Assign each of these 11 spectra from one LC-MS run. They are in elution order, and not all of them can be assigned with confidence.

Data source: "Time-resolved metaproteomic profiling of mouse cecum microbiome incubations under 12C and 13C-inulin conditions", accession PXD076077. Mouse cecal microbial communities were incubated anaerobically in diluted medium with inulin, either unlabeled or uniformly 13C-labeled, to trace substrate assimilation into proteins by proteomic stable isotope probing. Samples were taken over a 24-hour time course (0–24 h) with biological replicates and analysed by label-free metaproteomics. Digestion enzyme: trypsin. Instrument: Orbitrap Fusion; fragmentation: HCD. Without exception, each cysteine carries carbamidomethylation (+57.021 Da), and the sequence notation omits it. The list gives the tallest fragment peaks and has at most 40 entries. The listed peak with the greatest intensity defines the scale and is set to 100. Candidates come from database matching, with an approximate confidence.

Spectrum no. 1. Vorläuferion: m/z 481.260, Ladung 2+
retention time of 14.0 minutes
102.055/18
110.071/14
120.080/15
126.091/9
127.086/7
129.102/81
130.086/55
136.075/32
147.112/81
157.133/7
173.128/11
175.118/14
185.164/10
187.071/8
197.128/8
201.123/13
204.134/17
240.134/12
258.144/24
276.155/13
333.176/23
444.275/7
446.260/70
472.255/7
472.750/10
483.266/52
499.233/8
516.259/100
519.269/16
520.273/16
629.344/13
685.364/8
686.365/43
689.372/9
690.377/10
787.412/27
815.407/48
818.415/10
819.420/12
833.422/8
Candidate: RIMDLGEK (0.99)
Elemental formula: C40H72N12O13S | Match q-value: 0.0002 | Stretches of unproven order: R1-D4
Peak labels: 516.259 (b4), 129.102 (y1-H2O), 147.112 (y1), 446.260 (y4), 130.086 (y1-NH3), 815.407 (b7), 686.365 (b6), 787.412 (a7), 258.144 (y2-H2O), 333.176 (y3), 102.055 (Imm-E), 629.344 (b5), 276.155 (y2), 472.750 (prec-NH3^2), 499.233 (b4-NH3), 187.071 (int. GE), 472.255 (prec-H2O^2)

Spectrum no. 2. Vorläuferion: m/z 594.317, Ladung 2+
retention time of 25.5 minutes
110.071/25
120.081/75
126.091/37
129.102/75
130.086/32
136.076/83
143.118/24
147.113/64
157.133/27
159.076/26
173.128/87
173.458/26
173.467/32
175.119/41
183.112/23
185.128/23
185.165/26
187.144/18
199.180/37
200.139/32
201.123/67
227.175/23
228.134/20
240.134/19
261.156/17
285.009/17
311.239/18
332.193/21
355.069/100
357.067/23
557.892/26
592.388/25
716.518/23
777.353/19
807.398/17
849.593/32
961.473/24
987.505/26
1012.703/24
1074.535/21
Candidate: LSGEDAVAIANK (0.90)
Elemental formula: C50H86N14O19 | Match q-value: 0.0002 | Stretches of unproven order: G3-I9
Peak labels: 173.128 (a2), 129.102 (y1-H2O), 201.123 (b2), 147.113 (y1), 130.086 (y1-NH3), 987.505 (y10), 183.112 (b2-H2O), 1074.535 (y11), 332.193 (y3), 240.134 (b3-H2O), 261.156 (y2)

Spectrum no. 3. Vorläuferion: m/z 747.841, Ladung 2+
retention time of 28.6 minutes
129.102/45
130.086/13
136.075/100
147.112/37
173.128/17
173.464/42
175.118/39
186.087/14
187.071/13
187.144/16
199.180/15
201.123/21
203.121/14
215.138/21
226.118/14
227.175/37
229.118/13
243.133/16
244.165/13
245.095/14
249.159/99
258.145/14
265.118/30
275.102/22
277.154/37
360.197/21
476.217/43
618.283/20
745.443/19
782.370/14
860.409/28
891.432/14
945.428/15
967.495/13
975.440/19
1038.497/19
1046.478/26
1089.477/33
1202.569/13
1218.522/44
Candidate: EYGVTYAQGYDTK (0.90)
Elemental formula: C67H95N15O24 | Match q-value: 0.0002 | Stretches of unproven order: E1-Y2, G3-V4, A7-T12
Peak labels: 136.075 (Imm-Y), 129.102 (y1-H2O), 147.112 (y1), 265.118 (a2), 1046.478 (y9), 275.102 (b2-H2O), 945.428 (y8), 258.145 (int. GVT), 782.370 (y7), 130.086 (y1-NH3), 1202.569 (y11)

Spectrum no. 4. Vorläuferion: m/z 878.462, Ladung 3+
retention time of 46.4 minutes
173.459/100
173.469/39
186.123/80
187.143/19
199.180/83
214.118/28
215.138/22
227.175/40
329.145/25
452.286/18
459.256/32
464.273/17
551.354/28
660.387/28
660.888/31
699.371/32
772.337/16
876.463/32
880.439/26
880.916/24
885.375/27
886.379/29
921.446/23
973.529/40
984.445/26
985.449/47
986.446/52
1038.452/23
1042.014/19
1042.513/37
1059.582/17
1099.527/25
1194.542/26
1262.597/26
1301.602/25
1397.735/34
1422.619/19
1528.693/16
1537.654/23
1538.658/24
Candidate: AVAPLVPM[Oxidation]GANAGAPNNVEQQTQIVK (0.60)
Peak labels: 973.529 (y8), 1042.513 (y20^2 M+1), 1397.735 (y12), 699.371 (y12^2), 551.354 (b6), 1042.014 (y20^2), 452.286 (b5)

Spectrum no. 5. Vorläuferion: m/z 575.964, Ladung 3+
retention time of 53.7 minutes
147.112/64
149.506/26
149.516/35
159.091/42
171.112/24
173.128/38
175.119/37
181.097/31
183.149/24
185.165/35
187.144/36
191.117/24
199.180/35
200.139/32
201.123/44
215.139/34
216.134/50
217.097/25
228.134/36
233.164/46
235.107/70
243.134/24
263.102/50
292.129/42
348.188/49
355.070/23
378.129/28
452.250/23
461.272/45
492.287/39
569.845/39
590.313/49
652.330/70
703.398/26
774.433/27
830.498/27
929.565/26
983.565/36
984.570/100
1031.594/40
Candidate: YQLNQLNTVAEGTFK (0.90)
Elemental formula: C77H120N20O25 | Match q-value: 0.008 | Stretches of unproven order: Y1-Q2, L3-V9, A10-E11, G12-F14
Peak labels: 652.330 (y6), 147.112 (y1), 292.129 (b2), 452.250 (y4)

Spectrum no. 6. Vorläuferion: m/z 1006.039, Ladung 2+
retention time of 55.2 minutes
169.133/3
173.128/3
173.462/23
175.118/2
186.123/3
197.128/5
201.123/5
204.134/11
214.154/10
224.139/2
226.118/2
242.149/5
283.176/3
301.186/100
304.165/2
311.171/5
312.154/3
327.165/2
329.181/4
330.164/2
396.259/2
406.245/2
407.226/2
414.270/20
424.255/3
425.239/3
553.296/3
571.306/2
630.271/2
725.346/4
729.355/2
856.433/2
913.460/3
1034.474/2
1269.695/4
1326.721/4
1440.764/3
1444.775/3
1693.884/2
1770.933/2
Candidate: QISLENGPQTSTDLIIPGK (0.90)
Elemental formula: C87H147N23O31 | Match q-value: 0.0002 | Stretches of unproven order: Q1-I2, L4-E5, P8-I15, G18-K19
Peak labels: 301.186 (y3), 414.270 (y4), 204.134 (y2), 214.154 (a2), 242.149 (b2), 311.171 (b3-H2O), 201.123 (int. IS), 1269.695 (y12), 1326.721 (y13), 329.181 (b3), 725.346 (b7-NH3), 424.255 (b4-H2O), 1440.764 (y14), 283.176 (y3-H2O), 312.154 (b3-NH3), 173.128 (int. IS-CO), 553.296 (b5-H2O), 186.123 (y2-H2O), 425.239 (b4-NH3), 330.164 (int. SLE), 224.139 (b2-H2O), 571.306 (b5), 327.165 (int. PQT), 396.259 (y4-H2O), 630.271 (int. PQTSTD), 226.118 (int. PQ)

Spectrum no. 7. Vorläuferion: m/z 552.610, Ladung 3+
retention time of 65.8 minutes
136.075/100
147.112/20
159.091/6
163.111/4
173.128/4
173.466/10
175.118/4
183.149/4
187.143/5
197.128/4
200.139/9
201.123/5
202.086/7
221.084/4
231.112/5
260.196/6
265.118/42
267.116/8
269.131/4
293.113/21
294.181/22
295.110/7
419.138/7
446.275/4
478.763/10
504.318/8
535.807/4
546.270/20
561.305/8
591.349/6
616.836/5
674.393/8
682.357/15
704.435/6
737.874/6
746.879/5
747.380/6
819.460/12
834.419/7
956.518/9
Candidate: YEMYLHDLSPIFK (0.95)
Elemental formula: C79H114N16O21S | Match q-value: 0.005 | Stretches of unproven order: Y4-L5, P10-I11
Peak labels: 136.075 (Imm-Y), 265.118 (a2), 294.181 (y2), 293.113 (b2), 147.112 (y1), 682.357 (y11^2), 819.460 (y7), 478.763 (y8^2), 956.518 (y8), 504.318 (y4), 267.116 (int. MY-CO), 295.110 (int. MY), 704.435 (y6), 747.380 (y12^2 M+1), 591.349 (y5), 737.874 (y12-H2O^2), 616.836 (y10^2), 746.879 (y12^2), 201.123 (int. LS), 173.128 (int. LS-CO)

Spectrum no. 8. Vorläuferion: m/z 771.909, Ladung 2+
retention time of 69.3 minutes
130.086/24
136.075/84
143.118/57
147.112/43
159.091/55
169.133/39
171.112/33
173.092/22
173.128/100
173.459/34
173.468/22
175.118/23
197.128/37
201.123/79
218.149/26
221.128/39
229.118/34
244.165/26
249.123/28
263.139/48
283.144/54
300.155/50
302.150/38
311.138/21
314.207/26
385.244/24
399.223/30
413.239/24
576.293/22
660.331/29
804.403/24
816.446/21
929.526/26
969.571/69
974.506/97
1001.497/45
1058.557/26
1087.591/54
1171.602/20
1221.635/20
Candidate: MGAPVIGLIDCAGIR (0.90)
Elemental formula: C66H115N19O19S2 | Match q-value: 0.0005 | Stretches of unproven order: M1-V5, G7-L8, I9-D10, C11-I14
Peak labels: 974.506 (y9), 1087.591 (y10), 804.403 (y7), 175.118 (y1), 576.293 (y5)

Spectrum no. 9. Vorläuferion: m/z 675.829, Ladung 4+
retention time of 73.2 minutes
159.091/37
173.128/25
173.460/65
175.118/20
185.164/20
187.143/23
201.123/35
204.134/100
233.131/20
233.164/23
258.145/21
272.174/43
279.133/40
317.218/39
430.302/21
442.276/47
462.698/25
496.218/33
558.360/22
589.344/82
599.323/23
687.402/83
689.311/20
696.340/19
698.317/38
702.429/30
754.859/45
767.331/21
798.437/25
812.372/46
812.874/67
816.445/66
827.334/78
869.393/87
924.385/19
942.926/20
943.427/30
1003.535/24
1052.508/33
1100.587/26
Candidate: GENHSLEIGSHSFIDNFEEQLIGK (0.90)
Elemental formula: C118H178N32O41 | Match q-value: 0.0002 | Stretches of unproven order: G1-E7, I8-F13, G23-K24
Peak labels: 204.134 (y2), 869.393 (b16^2), 687.402 (y6), 812.874 (b15^2 M+1), 816.445 (y7), 812.372 (b15^2), 754.859 (b14^2), 317.218 (y3), 698.317 (b13^2), 201.123 (int. SL), 943.427 (b17^2 M+1), 173.128 (int. SL-CO), 798.437 (y7-H2O), 558.360 (y5), 430.302 (y4), 767.331 (b7), 258.145 (int. IGS), 942.926 (b17^2), 689.311 (b13-H2O^2)

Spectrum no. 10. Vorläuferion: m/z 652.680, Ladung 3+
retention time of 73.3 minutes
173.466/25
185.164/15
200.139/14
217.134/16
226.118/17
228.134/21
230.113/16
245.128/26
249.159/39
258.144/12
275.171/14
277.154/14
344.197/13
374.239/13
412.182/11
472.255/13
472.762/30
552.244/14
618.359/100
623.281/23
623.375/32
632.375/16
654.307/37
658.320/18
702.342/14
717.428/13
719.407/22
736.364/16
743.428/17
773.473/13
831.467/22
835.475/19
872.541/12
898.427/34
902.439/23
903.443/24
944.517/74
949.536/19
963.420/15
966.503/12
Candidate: IYPGSFYALPQSPQLFK (0.90)
Elemental formula: C96H138N20O24 | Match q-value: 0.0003 | Stretches of unproven order: I1-Y2, P3-L9, P10-Q11, P13-K17
Peak labels: 944.517 (y8), 249.159 (a2), 472.762 (y8^2), 623.281 (int. PGSFYA), 719.407 (y6), 632.375 (y5), 277.154 (b2), 552.244 (int. PGSFY)

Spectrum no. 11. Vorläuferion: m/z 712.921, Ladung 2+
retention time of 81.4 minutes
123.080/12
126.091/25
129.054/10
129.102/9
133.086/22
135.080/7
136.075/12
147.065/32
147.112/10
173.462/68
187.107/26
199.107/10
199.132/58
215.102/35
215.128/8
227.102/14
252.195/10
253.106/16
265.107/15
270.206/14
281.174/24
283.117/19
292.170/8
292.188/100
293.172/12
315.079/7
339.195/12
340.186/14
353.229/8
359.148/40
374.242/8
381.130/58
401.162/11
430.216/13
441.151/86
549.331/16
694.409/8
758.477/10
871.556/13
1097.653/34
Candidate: DVLPELIQLLSGK (0.90)
Elemental formula: C65H113N15O20 | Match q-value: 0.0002 | Stretches of unproven order: D1-V2, P4-E5, I7-G12
Peak labels: 215.102 (b2), 1097.653 (y10), 187.107 (a2), 549.331 (y10^2), 871.556 (y8), 147.112 (y1), 758.477 (y7), 129.102 (y1-H2O)